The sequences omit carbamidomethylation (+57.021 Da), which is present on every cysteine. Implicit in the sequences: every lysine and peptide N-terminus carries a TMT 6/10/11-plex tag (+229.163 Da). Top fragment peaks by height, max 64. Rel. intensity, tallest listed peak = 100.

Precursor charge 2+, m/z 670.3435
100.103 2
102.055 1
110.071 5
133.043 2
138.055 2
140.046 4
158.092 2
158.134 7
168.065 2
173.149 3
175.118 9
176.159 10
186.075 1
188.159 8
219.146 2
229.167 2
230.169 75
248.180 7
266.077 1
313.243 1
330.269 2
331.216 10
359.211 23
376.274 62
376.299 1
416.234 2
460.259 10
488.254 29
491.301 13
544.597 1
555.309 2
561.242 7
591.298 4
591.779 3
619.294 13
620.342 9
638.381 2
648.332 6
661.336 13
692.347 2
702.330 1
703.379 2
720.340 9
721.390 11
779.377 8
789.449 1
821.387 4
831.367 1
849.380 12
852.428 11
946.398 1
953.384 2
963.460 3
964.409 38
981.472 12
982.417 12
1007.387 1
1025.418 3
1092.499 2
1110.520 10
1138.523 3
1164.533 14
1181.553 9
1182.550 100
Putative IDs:
* EEMTEDK	confident
Precursor error: -1.4 ppm | Bond coverage: 6 of 6 | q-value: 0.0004 | Taxon: Nematostella vectensis | Order taken from the database: none
Peak assignments: imm E (102.055) | whole tag (230.169) | a1 (331.216) | b1 (359.211) | y1 (376.274) | a2 (460.259) | b2 (488.254) | y2 (491.301) | a3 (591.298) | b3 (619.294) | y3 (620.342) | precursor-H2O²⁺ (661.336) | a4 (692.347) | b4-H2O (702.330) | y4-H2O (703.379) | b4 (720.340) | y4 (721.390) | a5 (821.387) | b5-H2O (831.367) | b5 (849.380) | y5 (852.428) | b6-H2O (946.398) | y6-H2O (963.460) | b6 (964.409) | y6 (981.472)

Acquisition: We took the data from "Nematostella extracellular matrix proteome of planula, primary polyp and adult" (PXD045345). Organism of origin: Nematostella vectensis. Sample details: material: decellularized mesoglea (extracellular matrix). Peptides were generated by digestion with trypsin. Spectrometer: Q Exactive.